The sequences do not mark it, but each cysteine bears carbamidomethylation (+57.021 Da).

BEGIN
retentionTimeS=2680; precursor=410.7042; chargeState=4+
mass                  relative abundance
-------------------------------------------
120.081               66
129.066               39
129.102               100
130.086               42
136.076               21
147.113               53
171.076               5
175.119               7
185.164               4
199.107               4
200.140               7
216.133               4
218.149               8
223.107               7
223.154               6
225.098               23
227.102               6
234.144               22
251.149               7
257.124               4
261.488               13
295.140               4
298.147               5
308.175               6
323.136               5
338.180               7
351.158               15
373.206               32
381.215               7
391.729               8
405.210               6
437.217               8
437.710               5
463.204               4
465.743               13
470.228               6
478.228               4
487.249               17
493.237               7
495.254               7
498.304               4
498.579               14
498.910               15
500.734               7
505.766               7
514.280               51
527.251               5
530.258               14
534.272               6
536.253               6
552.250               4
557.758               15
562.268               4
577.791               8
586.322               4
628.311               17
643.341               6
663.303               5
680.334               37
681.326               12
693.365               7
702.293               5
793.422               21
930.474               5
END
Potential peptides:
1. GAQGATSHHLGQNFSK (very strong)
Theoretical neutral mass: 1638.7863 Da; Explained intensity: 57%; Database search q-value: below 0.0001; Precursor neutral mass: 1638.788 Da
Assigned peaks: imm. F (120.081); b(2) (129.066); y(1)-H2O (129.102); y(1)-NH3 (130.086); y(1) (147.113); y(2)-H2O (216.133); internal HL-CO (223.154); internal SH (225.098); y(2) (234.144); internal HL (251.149); b(3) (257.124); y(3) (381.215); internal TSHH (463.204); y(8)^2+ (465.743); y(4)-NH3 (478.228); y(4) (495.254); b(11)-NH3^2+ (500.734); y(9)^2+ (534.272); y(10)^2+ (577.791); y(11)^2+ (628.311); y(6)-NH3 (663.303); y(6) (680.334); y(7) (793.422); y(8) (930.474)

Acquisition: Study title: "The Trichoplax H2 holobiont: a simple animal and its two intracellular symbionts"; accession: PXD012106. Material from Trichoplax sp. H2 was analysed. Experimental condition: material: whole animals. Peptides were generated by digestion with trypsin. The mass spectrometer used was Q Exactive, with HCD as the fragmentation method.